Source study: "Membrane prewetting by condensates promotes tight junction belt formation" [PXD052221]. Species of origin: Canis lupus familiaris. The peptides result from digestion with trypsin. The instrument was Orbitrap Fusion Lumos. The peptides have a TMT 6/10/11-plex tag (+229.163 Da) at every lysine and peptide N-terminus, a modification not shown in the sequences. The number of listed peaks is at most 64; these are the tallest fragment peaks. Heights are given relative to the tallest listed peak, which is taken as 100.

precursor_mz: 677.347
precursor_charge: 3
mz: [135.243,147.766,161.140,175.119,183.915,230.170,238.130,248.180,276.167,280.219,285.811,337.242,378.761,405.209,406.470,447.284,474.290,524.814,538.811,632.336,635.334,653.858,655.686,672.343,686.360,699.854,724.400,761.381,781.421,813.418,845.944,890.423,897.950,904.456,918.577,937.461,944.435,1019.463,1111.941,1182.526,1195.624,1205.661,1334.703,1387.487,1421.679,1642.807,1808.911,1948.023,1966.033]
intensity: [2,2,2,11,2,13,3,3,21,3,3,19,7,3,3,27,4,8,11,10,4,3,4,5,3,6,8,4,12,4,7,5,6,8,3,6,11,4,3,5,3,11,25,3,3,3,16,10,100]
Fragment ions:
- y1, 175.119
- intact tag, 230.170
- y2, 276.167
- y3, 405.209
- y5, 632.336
- b6++, 635.334
- b7++, 699.854
- y6, 761.381
- b9++, 813.418
- y7, 890.423
- y8, 1019.463
- y9, 1182.526
- b6-CH4SO, 1205.661
- b7-CH4SO, 1334.703
Candidate: KNM(ox)YEEEINETR - confident
Mods: oxidation on M3; Explained intensity: 29%; Backbone bonds with an ion: 8 of 11; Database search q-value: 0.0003; Protein: Lamin B1 (LMNB1, A0A8C0PAU8); Position in protein: 209-220; Organism: Canis lupus; Precursor neutral mass: 2029.019 Da